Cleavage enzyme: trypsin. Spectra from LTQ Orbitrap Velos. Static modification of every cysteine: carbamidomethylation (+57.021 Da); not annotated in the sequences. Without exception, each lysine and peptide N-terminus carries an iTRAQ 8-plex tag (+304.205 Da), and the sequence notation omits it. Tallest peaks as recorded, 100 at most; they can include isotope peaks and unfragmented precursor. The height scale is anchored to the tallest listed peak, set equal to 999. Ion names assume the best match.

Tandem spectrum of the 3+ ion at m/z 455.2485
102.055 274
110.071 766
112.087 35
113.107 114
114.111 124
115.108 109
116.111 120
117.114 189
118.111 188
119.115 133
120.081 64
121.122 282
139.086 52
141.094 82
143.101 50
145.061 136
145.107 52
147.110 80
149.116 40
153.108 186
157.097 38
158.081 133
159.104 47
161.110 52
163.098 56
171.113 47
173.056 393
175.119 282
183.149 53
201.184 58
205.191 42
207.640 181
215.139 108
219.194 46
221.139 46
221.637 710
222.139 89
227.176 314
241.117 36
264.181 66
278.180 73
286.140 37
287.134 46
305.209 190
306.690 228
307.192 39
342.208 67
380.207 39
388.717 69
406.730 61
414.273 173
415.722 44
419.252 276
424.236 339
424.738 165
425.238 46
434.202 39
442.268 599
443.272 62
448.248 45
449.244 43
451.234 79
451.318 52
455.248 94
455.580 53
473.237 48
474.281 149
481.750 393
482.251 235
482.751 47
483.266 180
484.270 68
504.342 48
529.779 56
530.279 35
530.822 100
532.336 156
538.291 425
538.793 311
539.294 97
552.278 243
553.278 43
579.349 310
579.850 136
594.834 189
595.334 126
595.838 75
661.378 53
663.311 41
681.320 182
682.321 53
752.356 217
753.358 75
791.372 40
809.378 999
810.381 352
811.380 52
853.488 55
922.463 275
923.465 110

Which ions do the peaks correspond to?
175.119 y1, 451.234 y3, 552.278 y4, 681.320 y5, 752.356 y6, 809.378 y7, 922.463 y8, 442.268 b1, 221.637 b1 2+, 278.180 b2 2+, 306.690 b3 2+, 342.208 b4 2+, 406.730 b5 2+, 287.134 y2-NH3, 434.202 y3-NH3, 663.311 y5-H2O, 791.372 y7-H2O, 448.248 b6-H2O 2+, 414.273 a1, 449.244 precursor-H2O 3+, 455.248 precursor 3+, 171.113 LG internal, 102.055 immonium E, 110.071 immonium H, 112.087 immonium R-NH3, 113.107 reporter ion, 114.111 reporter ion, 115.108 reporter ion, 116.111 reporter ion, 117.114 reporter ion, 118.111 reporter ion, 119.115 reporter ion, 121.122 reporter ion, 222.139 b1 2+ isotope, 307.192 b3 2+ isotope, 443.272 b1 isotope, 455.580 precursor 3+ isotope, 553.278 y4 isotope, 682.321 y5 isotope, 753.358 y6 isotope, 810.381 y7 isotope, 811.380 y7 2nd isotope, 923.465 y8 isotope

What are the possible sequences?
HLGAETFER
Estimated probability: 0.99

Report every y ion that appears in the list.
y1, y3, y4, y5, y6, y7 and y8.